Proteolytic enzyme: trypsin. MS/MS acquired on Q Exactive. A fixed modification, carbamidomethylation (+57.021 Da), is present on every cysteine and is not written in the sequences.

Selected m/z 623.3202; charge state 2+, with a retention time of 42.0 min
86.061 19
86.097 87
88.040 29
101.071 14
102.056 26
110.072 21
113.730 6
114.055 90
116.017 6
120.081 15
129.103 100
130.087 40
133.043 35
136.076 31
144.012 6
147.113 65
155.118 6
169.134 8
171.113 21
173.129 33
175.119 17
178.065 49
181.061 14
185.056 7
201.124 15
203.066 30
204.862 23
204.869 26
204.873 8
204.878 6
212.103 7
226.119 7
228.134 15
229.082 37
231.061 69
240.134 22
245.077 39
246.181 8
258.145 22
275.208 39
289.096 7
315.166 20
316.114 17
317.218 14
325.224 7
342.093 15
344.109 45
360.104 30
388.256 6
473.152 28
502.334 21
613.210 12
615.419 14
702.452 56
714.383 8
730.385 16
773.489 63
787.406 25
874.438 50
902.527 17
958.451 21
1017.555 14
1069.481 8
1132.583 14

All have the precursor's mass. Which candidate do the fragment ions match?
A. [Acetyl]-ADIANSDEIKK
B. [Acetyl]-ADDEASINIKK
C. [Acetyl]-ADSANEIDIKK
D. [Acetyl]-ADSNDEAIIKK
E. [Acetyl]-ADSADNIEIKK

Answer: B, [Acetyl]-ADDEASINIKK. Matched b and y ion counts: 6 for A, 13 for B, 7 for C, 7 for D and 7 for E.

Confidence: very high, 99%
Annotation:
- a1, 86.061
- L/I immonium, 86.097
- D immonium, 88.040
- E immonium, 102.056
- b1, 114.055
- y1-H2O, 129.103
- y1-NH3, 130.087
- y1, 147.113
- internal SI-CO, 173.129
- internal SI, 201.124
- internal DD-CO, 203.066
- internal IN, 228.134
- b2, 229.082
- internal DD, 231.061
- internal DE, 245.077
- y2, 275.208
- internal SIN, 315.166
- a3, 316.114
- internal DDE-H2O, 342.093
- b3, 344.109
- internal DDE, 360.104
- b4, 473.152
- y4, 502.334
- b6-H2O, 613.210
- y5, 615.419
- y6, 702.452
- y7, 773.489
- y8, 902.527
- y9, 1017.555
- y10, 1132.583